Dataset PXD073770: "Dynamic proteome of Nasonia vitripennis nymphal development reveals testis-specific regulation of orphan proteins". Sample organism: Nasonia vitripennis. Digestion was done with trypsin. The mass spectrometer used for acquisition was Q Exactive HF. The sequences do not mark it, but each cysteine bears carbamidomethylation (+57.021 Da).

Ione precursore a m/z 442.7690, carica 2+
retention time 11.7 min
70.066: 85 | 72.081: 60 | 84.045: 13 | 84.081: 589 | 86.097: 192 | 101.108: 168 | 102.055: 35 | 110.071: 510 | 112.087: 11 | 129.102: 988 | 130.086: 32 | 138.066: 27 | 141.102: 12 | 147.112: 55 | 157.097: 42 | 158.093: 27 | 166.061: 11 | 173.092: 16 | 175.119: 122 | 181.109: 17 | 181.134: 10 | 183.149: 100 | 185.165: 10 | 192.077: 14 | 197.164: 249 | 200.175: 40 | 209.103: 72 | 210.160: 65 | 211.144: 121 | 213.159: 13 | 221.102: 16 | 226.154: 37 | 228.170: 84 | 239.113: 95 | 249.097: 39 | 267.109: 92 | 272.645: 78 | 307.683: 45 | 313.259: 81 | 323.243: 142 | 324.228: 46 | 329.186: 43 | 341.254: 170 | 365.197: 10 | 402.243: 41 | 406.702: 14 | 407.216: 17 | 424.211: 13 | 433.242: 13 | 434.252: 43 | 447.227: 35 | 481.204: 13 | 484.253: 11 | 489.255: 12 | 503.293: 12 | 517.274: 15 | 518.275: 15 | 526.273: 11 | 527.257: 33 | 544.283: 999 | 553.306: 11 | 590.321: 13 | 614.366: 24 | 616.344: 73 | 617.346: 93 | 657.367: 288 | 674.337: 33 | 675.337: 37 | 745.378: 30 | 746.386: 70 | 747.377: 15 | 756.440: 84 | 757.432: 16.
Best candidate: KVIPSANR
Conf.: 99%
Runners-up: none found
Elemental formula: C38H69N13O11
Error: -0.6 ppm
Cleavages seen: 5 of 7
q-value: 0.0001
Precursor neutral mass: 883.523 Da
Assignments:
ion	m/z
imm(P)	70.066
imm(V)	72.081
imm(K-NH3)	84.081
imm(L/I)	86.097
a1	101.108
imm(R-NH3)	112.087
y1-NH3	158.093
y1	175.119
internal VI-CO	185.165
a2	200.175
b2-H2O	210.160
b2-NH3	211.144
internal VI	213.159
b2	228.170
y5^2+	272.645
a3	313.259
b3-H2O	323.243
b3-NH3	324.228
y6^2+	329.186
b3	341.254
p-NH3^2+	434.252
y4	447.227
y5-H2O	526.273
y5-NH3	527.257
y5	544.283
y6	657.367
y7	756.440
Probably co-isolated: HEVDNLR (2+, m/z 441.72): b2 267.109, y3 402.243, b4 481.204, y4 517.274, y5 616.344, y6 745.378